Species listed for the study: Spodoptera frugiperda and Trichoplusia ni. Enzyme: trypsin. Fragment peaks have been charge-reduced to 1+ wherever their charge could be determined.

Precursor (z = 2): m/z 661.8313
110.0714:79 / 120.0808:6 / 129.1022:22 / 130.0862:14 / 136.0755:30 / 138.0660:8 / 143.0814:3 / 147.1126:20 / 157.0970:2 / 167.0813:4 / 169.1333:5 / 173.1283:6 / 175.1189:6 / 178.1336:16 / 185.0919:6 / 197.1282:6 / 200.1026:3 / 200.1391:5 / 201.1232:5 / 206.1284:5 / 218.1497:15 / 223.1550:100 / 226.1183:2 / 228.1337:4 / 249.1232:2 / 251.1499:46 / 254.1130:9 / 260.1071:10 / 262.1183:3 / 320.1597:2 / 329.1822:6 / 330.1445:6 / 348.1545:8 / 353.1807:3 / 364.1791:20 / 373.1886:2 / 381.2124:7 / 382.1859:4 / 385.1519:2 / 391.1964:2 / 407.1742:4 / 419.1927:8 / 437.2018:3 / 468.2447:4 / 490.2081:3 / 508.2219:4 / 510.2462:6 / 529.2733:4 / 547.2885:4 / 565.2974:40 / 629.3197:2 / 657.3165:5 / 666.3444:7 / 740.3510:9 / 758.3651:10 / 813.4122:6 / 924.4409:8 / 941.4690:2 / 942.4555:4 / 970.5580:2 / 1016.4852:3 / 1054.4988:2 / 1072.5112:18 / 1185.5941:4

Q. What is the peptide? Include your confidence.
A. HIMQFTPSYAK
Conf.: high, 99%

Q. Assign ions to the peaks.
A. 147.1126 = y1 +K; 218.1497 = y2 +A; 381.2124 = y3 +Y; 468.2447 = y4 +S; 565.2974 = y5 +P; 666.3444 = y6 +T; 813.4122 = y7 +F; 941.4690 = y8 +Q; 1072.5112 = y9 +M; 1185.5941 = y10 +I; 251.1499 = b2 +HI; 382.1859 = b3 +M; 510.2462 = b4 +Q; 657.3165 = b5 +F; 758.3651 = b6 +T; 942.4555 = b8 +PS; 129.1022 = y1-H2O; 130.0862 = y1-NH3; 200.1391 = y2-H2O; 201.1232 = y2-NH3; 547.2885 = y5-H2O; 1054.4988 = y9-H2O; 364.1791 = b3-H2O; 320.1597 = b5-H2O^2; 740.3510 = b6-H2O; 924.4409 = b8-H2O; 223.1550 = a2; 629.3197 = a5; 157.0970 = int PS-CO; 167.0813 = int PS-H2O; 185.0919 = int PS; 249.1232 = int FT; 260.1071 = int MQ; 330.1445 = int PSY-H2O; 348.1545 = int PSY; 373.1886 = int IMQ; 407.1742 = int MQF; 419.1927 = int PSYA; 508.2219 = int MQFT; 110.0714 = imm. H; 120.0808 = imm. F; 136.0755 = imm. Y

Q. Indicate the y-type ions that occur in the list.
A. y1, y2, y3, y4, y5, y6, y7, y8, y9 and y10.

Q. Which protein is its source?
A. Clavesin-1-like (LOC118273547, A0A9R0DAU9, Spodoptera frugiperda), residues 190 to 200; the same sequence is also encoded elsewhere (other genes: 2).